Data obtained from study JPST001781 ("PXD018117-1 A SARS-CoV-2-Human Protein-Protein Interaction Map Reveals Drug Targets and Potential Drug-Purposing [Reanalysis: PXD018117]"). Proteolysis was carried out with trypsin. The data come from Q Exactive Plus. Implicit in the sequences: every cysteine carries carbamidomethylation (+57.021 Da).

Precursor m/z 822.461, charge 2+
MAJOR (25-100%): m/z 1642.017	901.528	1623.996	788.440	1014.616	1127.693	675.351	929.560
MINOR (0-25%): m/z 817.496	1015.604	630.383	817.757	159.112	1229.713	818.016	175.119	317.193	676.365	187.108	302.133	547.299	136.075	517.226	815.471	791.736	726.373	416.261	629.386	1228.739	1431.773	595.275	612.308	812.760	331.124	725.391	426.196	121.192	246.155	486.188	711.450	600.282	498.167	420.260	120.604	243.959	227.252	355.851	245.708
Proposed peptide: SVDNTLLLIQMVAAR (near certain)
Share of listed intensity explained: 46%; Bonds covered: 13 of 14; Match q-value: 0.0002; Neutral mass: 1642.907 Da; Stretches of unproven order: S1-V2
Assignments:
  159.112 a2
  175.119 y1
  187.108 b2
  246.155 y2
  302.133 b3
  317.193 y3
  331.124 internal DNT
  416.261 y4
  517.226 b5
  547.299 y5
  675.351 y6
  726.373 b7-NH3
  788.440 y7
  901.528 y8
  1014.616 y9
  1127.693 y10
  1228.739 y11